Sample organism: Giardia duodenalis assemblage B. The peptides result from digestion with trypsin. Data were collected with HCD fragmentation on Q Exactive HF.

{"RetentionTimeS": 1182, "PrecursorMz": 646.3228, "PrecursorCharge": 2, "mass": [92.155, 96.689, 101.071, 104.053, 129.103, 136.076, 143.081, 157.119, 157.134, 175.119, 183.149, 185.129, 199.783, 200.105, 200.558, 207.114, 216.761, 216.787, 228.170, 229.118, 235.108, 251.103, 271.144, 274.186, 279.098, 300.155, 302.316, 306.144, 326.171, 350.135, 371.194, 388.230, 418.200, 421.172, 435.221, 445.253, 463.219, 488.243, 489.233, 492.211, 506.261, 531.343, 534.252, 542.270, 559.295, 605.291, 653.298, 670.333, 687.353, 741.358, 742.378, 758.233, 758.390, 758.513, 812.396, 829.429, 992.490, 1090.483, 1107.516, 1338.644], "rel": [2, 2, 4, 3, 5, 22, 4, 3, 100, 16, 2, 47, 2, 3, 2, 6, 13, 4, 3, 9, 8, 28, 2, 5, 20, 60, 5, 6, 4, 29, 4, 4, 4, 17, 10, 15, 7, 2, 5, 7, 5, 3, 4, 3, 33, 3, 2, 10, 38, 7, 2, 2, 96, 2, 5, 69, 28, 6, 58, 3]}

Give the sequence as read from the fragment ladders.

With a charge of 2+, the precursor at m/z 646.3228 amounts to 1290.631 Da as a neutral molecule.

The y ions, taken from the C-terminus, build up from water plus a proton (19.018):
y1 175.119: +156.101 = R
y2 274.186: +99.067 = V
y3 388.230: +114.044 = N
y4 445.253: +57.023 = G
y5 559.295: +114.042 = N
y6 687.353: +128.058 = Q
y7 758.390: +71.037 = A
y8 829.429: +71.039 = A
y9 992.490: +163.061 = Y
y10 1107.516: +115.026 = D
Last y -> MH+ (whole peptide): 184.12 = a gap, perhaps A + L/I

The b ions, taken from the N-terminus, build up from a proton (1.007):
b2 185.129: +184.122 = a gap, perhaps A + L/I
b3 300.155: +115.026 = D
b4 463.219: +163.064 = Y
b5 534.252: +71.033 = A
b6 605.291: +71.039 = A

These steps get as far as <184.122>DYAAQNGNVR, leaving the gaps open.

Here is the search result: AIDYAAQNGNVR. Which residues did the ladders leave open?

AI weighs 184.121, for the gap of 184.122.
Its calculated mass is 1290.632 Da, and the precursor gives 1290.631.

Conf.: 0.99
Peak annotations: 157.134 a_2; 758.390 y_7; 829.429 y_8; 300.155 b_3; 1107.516 y_10; 185.129 b_2; 687.353 y_6; 559.295 y_5; 350.135 int DYA; 992.490 y_9; 251.103 int DY-CO; 136.076 Imm-Y; 279.098 int DY; 421.172 int DYAA; 175.119 y_1; 445.253 y_4; 670.333 y_6-NH3; 435.221 a_4; 229.118 int ID; 235.108 int YA; 741.358 y_7-NH3; 463.219 b_4; 207.114 int YA-CO; 1090.483 y_10-NH3; 306.144 int YAA; 812.396 y_8-NH3; 506.261 a_5; 274.186 y_2; 143.081 int AA; 534.252 b_5; 388.230 y_3; 101.071 Imm-Q; 542.270 y_5-NH3; 200.105 int AQ; 605.291 b_6